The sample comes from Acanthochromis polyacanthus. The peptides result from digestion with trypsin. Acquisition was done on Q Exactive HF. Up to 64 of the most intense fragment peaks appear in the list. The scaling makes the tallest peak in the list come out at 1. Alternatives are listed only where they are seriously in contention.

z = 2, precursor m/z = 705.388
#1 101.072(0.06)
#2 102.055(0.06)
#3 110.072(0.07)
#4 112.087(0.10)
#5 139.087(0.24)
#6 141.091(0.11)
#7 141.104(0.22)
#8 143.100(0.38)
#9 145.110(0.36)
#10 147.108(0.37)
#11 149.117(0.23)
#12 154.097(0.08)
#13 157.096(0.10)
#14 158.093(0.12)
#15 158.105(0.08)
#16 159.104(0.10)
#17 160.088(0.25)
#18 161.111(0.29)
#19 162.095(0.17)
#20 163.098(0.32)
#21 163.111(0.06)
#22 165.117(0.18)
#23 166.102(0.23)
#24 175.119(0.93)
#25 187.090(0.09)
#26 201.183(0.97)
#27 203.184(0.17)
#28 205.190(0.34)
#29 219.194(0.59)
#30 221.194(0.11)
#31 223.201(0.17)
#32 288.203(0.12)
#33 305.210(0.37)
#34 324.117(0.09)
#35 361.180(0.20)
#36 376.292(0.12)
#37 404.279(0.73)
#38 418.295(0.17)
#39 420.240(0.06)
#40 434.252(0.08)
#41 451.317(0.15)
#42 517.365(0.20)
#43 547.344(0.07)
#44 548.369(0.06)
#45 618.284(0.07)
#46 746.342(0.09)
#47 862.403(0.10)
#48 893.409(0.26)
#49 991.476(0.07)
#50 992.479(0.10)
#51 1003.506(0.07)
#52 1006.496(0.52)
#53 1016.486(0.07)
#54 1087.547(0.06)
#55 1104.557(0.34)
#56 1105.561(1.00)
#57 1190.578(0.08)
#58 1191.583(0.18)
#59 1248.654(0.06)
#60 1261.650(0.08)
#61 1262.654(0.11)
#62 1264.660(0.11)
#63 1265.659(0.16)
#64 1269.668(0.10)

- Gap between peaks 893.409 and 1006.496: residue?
  A residue mass of 113.084, that of leucine or isoleucine (L/I), matches the observed gap of 113.087.

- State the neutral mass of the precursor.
  The calculation (m/z − 1.00728) × 2 returns 1408.761 Da.

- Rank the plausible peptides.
  * [iTRAQ8plex]-VIFQQEGER, 99%

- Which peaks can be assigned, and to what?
  Q immonium (101.072); E immonium (102.055); R-NH3 immonium (112.087); y1-NH3+ (158.093); y1+ (175.119); whole tag (305.210); y3+ (361.180); b1+ (404.279); b2+ (517.365); y5+ (618.284); y6+ (746.342); y7+ (893.409); y8+ (1006.496)